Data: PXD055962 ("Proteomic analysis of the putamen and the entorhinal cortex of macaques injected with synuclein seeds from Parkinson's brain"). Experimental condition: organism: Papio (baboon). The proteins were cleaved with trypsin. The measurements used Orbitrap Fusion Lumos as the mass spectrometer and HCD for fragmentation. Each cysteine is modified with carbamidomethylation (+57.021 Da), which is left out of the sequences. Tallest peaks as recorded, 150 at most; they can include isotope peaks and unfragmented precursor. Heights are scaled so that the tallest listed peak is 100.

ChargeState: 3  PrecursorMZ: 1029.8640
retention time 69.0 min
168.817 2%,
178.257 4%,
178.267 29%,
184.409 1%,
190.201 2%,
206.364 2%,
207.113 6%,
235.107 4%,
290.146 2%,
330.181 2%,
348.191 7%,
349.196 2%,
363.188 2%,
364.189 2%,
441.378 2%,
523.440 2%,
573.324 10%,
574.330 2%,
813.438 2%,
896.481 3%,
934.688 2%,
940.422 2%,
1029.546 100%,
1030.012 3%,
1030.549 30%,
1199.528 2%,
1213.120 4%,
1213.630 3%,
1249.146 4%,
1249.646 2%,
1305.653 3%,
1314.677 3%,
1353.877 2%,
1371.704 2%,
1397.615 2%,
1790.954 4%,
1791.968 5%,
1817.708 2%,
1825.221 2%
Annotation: 363.19 = y3, 573.32 = y5, 1790.95 = y16, 1213.12 = y21^2+, 235.11 = b2, 348.19 = b3, 1305.65 = y23-17^2+, 330.18 = b3-18, 207.11 = a2, 349.20 = b3 isotope, 574.33 = y5 isotope, 1213.63 = y21^2+ isotope, 1791.97 = y16 isotope
Best match: SFLLMASQYQQPHENDVATLLKPISEK (0.60)
Measured neutral mass: 3086.570 Da